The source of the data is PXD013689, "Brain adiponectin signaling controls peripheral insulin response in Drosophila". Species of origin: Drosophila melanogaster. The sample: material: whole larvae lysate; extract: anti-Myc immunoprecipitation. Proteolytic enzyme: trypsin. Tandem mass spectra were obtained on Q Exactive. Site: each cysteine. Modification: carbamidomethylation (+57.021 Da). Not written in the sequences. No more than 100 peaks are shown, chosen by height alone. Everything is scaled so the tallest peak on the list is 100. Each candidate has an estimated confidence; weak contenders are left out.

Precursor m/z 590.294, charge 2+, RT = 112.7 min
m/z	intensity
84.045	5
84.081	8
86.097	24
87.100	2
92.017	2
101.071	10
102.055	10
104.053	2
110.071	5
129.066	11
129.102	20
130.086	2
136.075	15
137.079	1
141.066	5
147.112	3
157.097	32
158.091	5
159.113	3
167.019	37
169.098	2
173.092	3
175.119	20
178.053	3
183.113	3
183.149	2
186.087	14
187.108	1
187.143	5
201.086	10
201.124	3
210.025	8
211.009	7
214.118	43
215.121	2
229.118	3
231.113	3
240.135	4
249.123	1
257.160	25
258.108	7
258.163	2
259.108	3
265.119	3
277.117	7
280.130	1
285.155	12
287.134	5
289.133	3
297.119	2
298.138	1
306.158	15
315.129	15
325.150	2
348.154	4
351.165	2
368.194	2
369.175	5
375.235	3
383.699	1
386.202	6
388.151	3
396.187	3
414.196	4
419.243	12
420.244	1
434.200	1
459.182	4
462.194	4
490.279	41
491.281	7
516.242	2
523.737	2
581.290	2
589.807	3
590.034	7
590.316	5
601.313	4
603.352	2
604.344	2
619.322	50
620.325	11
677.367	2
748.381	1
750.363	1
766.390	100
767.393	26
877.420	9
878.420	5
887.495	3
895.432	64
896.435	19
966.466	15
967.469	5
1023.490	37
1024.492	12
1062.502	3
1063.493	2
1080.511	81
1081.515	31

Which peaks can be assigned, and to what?
y1 175.119
y2 306.158
y3 419.243
y4 490.279
y5 619.322
y6 766.390
y6^2+ 383.699
y7 895.432
y8 966.466
y9 1023.490
y10 1080.511
b2 157.097
b3 214.118
b4 285.155
b5 414.196
y1-NH3 158.091
y2-NH3 289.133
y5-H2O 601.313
y6-H2O 748.381
y7-H2O 877.420
y10-H2O 1062.502
b5-H2O 396.187
a2 129.102
a4 257.160
a5 386.202
precursor-H2O^2+ 581.290
GA-CO internal 101.071
GA internal 129.066
AE-CO internal 173.092
GGA internal 186.087
AE internal 201.086
EF-CO internal 249.123
GAE internal 258.108
EF-H2O internal 259.108
EF internal 277.117
GGAE internal 315.129
AEF internal 348.154
E-H2O immonium 84.045
L/I immonium 86.097
E immonium 102.055
M immonium 104.053
L/I immonium 13C 87.100
b3 13C 215.121
a4 13C 258.163
y3 13C 420.244
y4 13C 491.281
y5 13C 620.325
y6 13C 767.393
y7-H2O 13C 878.420
y7 13C 896.435
y8 13C 967.469
y9 13C 1024.492
y10 13C 1081.515

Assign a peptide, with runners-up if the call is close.
VGGAEFEALMR (near certain, 99%)

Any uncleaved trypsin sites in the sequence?
No.

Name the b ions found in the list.
b2, b3, b4 and b5.

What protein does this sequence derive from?
Protein hu-li tai shao (hts, Q02645), residues 370 to 380; number of other genes with the same peptide: 1.